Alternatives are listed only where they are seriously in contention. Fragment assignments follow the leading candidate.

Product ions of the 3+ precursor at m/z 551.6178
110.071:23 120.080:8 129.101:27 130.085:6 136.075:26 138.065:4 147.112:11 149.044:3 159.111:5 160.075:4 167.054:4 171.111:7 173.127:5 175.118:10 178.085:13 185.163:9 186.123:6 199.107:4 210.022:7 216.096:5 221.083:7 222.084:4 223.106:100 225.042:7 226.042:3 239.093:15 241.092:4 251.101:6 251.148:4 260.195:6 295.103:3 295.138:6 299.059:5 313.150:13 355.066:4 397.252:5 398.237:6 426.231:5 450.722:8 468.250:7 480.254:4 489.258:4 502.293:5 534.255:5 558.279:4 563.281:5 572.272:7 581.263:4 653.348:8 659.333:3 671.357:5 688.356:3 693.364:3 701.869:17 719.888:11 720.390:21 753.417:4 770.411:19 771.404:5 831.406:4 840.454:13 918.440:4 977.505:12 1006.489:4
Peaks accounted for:
147.112: y_1 +K
260.195: y_2 +L
397.252: y_3 +H
753.417: y_6 +VQE
840.454: y_7 +S
977.505: y_8 +H
489.258: y_8²⁺
653.348: y_11²⁺ +TNI
701.869: y_12²⁺ +P
468.250: y_12³⁺
251.101: b_2 +SY
129.101: y_1-H2O
130.085: y_1-NH3
480.254: y_8-H2O²⁺
693.364: y_12-NH3²⁺
223.106: a_2
171.111: int. PT-CO
199.107: int. PT
216.096: int. TN
251.148: int. IH
295.138: int. PTN-H2O
313.150: int. PTN
426.231: int. PTNI
110.071: imm H
136.075: imm Y
Hits:
  SYPTNIHSVQEHLK: confident
Formula: C73H113N21O23
Cleavages seen: 8 of 13
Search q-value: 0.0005
Stretches of unproven order: S1-Y2, T4-I6, V9-E11

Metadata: The digest was prepared with trypsin. Recorded on Q Exactive HF-X.